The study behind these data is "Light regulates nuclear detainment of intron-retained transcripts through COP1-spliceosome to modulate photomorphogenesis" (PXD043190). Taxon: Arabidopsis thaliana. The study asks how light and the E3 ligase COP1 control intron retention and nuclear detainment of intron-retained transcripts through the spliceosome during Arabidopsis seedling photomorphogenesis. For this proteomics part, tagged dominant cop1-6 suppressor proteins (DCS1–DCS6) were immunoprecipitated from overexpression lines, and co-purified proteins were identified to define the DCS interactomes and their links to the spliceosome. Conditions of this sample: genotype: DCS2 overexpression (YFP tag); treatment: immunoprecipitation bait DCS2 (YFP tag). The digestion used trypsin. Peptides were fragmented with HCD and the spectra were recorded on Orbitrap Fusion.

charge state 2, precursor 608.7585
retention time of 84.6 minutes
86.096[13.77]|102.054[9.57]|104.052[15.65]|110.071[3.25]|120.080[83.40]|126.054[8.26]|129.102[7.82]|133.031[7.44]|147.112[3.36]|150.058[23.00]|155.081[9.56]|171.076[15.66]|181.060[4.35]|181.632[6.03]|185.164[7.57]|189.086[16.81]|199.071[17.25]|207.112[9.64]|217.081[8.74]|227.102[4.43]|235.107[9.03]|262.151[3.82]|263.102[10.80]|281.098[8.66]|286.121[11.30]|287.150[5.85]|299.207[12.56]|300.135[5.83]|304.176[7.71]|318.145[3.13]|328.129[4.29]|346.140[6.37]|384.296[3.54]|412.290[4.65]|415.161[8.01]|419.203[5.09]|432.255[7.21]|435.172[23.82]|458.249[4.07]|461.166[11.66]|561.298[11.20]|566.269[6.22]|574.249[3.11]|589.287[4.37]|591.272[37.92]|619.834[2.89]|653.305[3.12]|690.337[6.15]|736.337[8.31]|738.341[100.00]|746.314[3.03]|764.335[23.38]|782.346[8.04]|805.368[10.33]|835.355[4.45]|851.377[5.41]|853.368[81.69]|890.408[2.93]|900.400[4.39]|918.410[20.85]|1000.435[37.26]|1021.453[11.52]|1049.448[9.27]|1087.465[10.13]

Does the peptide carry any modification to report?
No modification to report.

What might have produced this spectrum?
ESFDFRPGMM
Posterior probability: 99%

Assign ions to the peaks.
150.058 (y1), 281.098 (y2), 435.172 (y4), 591.272 (y5), 738.341 (y6), 853.368 (y7), 1000.435 (y8), 1087.465 (y9), 217.081 (b2), 782.346 (b6), 574.249 (y5-NH3), 835.355 (y7-H2O), 199.071 (b2-H2O), 346.140 (b3-H2O), 461.166 (b4-H2O), 764.335 (b6-H2O), 918.410 (b8-H2O), 1049.448 (b9-H2O), 102.054 (a1), 189.086 (a2), 155.081 (internal PG), 207.112 (internal SF-CO), 235.107 (internal SF), 263.102 (internal FD), 286.121 (internal PGM), 304.176 (internal FR), 419.203 (internal DFR), 458.249 (internal FRPG), 566.269 (internal FDFR), 104.052 (immonium M), 120.080 (immonium F)

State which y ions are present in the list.
y1, y2, y4, y5, y6, y7, y8 and y9.

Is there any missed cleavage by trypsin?
None were missed.

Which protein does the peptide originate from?
S-adenosylmethionine synthase 1 (SAM1, P23686), residues 339 to 348 (not unique: other genes encoding it, 1).